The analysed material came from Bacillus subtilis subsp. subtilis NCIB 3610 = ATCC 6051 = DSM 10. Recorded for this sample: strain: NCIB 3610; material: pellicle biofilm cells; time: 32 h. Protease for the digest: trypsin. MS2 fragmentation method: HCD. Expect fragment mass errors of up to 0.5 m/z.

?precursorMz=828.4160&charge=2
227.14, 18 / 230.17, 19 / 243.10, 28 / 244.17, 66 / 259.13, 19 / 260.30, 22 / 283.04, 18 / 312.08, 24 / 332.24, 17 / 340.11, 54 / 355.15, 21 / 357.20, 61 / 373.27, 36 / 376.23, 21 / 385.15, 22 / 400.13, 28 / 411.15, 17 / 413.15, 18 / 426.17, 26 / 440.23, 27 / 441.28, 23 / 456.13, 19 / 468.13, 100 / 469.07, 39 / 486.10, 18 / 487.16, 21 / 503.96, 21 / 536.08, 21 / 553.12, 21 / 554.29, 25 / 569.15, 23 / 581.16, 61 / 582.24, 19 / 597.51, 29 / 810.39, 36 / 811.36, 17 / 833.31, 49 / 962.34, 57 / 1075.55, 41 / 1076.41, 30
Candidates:
1. (pyro)-QIDQLLESQNQTQK | 99%
PTMs: cyclisation to pyroglutamate on the N-terminus
Precursor mass error: +0.7 ppm
Share of listed intensity explained: 45%
Cleavages seen: 6 of 13
Observed mass: 1654.817 Da
Assigned peaks: b_4 at 468.13; b_5 at 581.16; y_8 at 962.34; b_3 at 340.11; y_7 at 833.31; y_9 at 1075.55; b_4 isotope at 469.07; y_9 isotope at 1076.41; a_3 at 312.08; y_3 at 376.23; a_5 at 553.12; y_4-NH3 at 487.16; b_5 isotope at 582.24; y_4-H2O at 486.10